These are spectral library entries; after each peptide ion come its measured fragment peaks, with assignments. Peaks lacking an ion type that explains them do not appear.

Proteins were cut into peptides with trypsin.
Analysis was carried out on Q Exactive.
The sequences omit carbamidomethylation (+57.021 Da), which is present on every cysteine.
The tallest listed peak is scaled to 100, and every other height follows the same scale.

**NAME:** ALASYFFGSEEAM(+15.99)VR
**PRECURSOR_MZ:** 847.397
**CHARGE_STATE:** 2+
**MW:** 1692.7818
MZ            Relative %    annotation
=========================================
157.13        41            a2
159.08        6             internal AS
175.12        26            y1
185.13        56            b2
223.11        10            internal SY-CO
251.10        9             internal SY
256.16        17            b3
283.14        8             internal YF-CO
304.13        23            internal ASY-H2O
311.14        8             internal YF
322.14        11            internal ASY
325.19        17            b4-H2O
343.20        9             b4
380.16        5             internal SYF-H2O
398.17        7             internal SYF
469.21        6             internal ASYF
488.25        8             b5-H2O
492.26        16            y4
621.30        13            y5
837.37        19            y7
894.39        91            y8
1041.46       100           y9
1188.53       87            y10
1351.59       32            y11
1438.63       30            y12
1509.66       19            y13
Probability: 99%

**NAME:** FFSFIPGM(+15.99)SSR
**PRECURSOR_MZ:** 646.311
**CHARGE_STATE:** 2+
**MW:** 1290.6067
MZ            Relative %    annotation
=========================================
175.12        20            y1
267.15        57            a2
295.14        32            b2
348.19        7             internal SFI
364.16        42            b3-H2O
382.17        22            b3
511.23        9             b4-H2O
586.29        100           y6-CH4SO
650.29        100           y6
699.37        14            y7-CH4SO
763.37        11            y7
846.44        10            y8-CH4SO
910.44        7             y8
933.48        41            y9-CH4SO
997.47        25            y9
Probability: 98%

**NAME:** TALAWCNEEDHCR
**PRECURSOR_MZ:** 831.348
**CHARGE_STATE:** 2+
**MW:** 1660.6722
MZ            Relative %    annotation
=========================================
159.09        34            W immonium
173.09        81            b2
175.12        28            y1
185.13        9             internal AL
230.13        4             internal AW-CO
258.13        8             internal AW
268.17        3             b3-H2O
286.18        89            b3
329.22        8             a4
335.15        20            y2
339.20        8             b4-H2O
357.21        34            b4
418.16        4             internal AWC
455.18        4             y3-NH3
472.21        79            y3
543.29        8             b5
560.20        4             y8++
587.23        21            y4
644.73        12            y9-NH3++
653.24        28            y9++
688.76        19            y10++
716.28        26            y5
745.30        14            y11++
827.31        4             y6-H2O
845.32        16            y6
942.35        11            y7-NH3
959.36        43            y7
1102.38       16            y8-NH3
1119.39       100           y8
1288.45       8             y9-NH3
1305.48       86            y9
1359.50       3             y10-NH3
1376.51       57            y10
1489.59       10            y11
Probability: 99%

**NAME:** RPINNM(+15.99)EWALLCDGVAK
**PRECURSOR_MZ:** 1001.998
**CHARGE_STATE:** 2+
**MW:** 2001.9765
MZ            Relative %    annotation
=========================================
200.14        10            y2-H2O
201.12        4             y2-NH3
218.15        37            y2
228.13        6             internal GVA
317.22        8             y3
325.18        4             internal PIN
333.08        18            internal CDG
374.24        39            y4
446.17        3             internal LCDG
489.27        11            y5
564.76        11            b9++
621.30        9             b10++
649.29        13            y6
762.37        8             y7
871.41        3             b7
875.46        7             y8
969.99        66            p-CH4SO++
970.49        100           p-CH4SO++ iso1
992.98        7             p-H2O++
993.48        16            p-NH3++
1064.52       8             b9-CH4SO
1128.51       14            b9
1177.61       9             b10-CH4SO
1241.60       21            b10
1290.69       12            b11-CH4SO
1354.68       12            b11
1355.69       14            b11 iso1
1565.74       11            b13-CH4SO
1566.74       15            b13-CH4SO iso1
1629.73       10            b13
1721.84       6             b15-CH4SO
Probability: 99%

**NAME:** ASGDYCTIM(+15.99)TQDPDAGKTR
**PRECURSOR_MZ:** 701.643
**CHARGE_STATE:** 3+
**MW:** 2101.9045
MZ            Relative %    annotation
=========================================
159.08        18            b2
175.12        35            y1
198.09        11            b3-H2O
260.09        19            internal SGD
331.12        13            b4
372.70        14            y7++
461.28        12            y4
466.19        5             a5
492.18        6             internal M(+15.99)TQD
494.19        6             b5
532.32        32            y5
618.29        11            y11++
647.35        6             y6
693.35        11            y13-CH4SO++
725.36        6             y13++
744.40        100           y7
859.43        27            y8
987.49        13            y9
1088.52       18            y10
1235.59       7             y11
Probability: 99%